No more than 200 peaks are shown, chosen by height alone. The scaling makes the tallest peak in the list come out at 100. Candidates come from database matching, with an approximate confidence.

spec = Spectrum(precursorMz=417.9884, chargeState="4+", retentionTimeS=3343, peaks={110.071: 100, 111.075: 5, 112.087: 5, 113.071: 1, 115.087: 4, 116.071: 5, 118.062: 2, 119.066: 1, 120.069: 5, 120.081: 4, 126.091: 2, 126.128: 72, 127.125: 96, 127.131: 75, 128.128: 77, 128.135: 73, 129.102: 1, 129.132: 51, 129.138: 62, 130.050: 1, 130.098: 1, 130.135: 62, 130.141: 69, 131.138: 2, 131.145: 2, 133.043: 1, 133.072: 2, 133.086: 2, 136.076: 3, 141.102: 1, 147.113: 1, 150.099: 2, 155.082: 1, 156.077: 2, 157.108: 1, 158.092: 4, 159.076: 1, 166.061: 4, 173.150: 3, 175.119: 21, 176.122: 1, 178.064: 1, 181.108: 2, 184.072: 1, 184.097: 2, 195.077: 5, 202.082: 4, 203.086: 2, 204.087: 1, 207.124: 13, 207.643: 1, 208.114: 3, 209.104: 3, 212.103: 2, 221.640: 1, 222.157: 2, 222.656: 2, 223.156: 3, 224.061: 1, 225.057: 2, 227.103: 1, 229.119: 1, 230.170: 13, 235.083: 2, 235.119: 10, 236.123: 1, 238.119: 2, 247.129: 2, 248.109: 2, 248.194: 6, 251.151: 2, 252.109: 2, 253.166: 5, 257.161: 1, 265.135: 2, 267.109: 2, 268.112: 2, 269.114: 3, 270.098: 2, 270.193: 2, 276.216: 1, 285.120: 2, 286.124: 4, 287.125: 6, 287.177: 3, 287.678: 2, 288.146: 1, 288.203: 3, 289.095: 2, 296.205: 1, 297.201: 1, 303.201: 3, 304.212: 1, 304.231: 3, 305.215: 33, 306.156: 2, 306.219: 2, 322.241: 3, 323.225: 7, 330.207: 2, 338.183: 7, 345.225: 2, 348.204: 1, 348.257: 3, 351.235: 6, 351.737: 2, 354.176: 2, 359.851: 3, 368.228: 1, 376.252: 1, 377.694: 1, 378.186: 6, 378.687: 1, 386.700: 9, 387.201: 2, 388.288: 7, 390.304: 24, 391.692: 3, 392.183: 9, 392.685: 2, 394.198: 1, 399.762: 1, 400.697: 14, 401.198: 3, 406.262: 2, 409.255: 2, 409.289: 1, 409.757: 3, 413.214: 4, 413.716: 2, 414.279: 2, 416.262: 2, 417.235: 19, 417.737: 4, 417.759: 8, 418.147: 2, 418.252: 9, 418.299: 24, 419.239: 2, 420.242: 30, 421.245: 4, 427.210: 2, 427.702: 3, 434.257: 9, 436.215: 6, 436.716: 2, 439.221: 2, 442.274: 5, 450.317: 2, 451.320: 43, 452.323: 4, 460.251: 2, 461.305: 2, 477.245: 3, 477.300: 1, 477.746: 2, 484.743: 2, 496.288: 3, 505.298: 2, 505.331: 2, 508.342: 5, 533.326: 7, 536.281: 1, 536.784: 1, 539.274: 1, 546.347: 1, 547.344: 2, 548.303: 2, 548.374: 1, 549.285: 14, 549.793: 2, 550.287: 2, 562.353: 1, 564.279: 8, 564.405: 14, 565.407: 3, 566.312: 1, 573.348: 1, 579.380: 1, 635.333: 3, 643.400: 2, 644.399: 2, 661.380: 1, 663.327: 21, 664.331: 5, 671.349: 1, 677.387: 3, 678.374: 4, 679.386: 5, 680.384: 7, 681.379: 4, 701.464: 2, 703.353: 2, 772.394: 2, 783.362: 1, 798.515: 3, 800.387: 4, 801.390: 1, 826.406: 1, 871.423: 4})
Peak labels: 451.320 y1 +K[TMTpro]; 564.405 y2 +L; 701.464 y3 +H; 351.235 y3++; 798.515 y4 +P; 399.762 y4++; 434.257 b1 +[TMTpro]-E; 549.285 b2 +D; 663.327 b3 +N; 800.387 b4 +H; 400.697 b4++; 871.423 b5 +A; 436.215 b5++; 484.743 b6++ +P; 783.362 b4-NH3; 391.692 b4-H2O++; 392.183 b4-NH3++; 427.210 b5-H2O++; 427.702 b5-NH3++; 406.262 a1; 635.333 a3; 772.394 a4; 306.156 HAP internal; 348.204 PHL internal; 419.239 APHL internal; 110.071 imm H; 305.215 tag ion; 126.128 reporter ion; 127.125 reporter ion; 127.131 reporter ion; 128.128 reporter ion; 128.135 reporter ion; 129.132 reporter ion; 129.138 reporter ion; 130.135 reporter ion; 130.141 reporter ion; 131.138 reporter ion; 131.145 reporter ion; 111.075 imm H iso1; 306.219 tag ion iso1; 351.737 y3++ iso1; 392.685 b4-NH3++ iso1; 401.198 b4++ iso1; 436.716 b5++ iso1; 452.323 y1 iso1; 550.287 b2 iso1; 565.407 y2 iso1; 664.331 b3 iso1; 801.390 b4 iso1
Proposed peptide: [TMTpro]-EDNHAPHLK[TMTpro]
Probability correct: 0.99
Modifications: a TMTpro tag on the N-terminus and a TMTpro tag on K9; Bond coverage: 8 of 8; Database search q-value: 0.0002; Organism: Homo sapiens; Observed mass: 1667.924 Da

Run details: Sample organism: Homo sapiens. Proteolysis was carried out with trypsin. Setup: Orbitrap Exploris 480, HCD.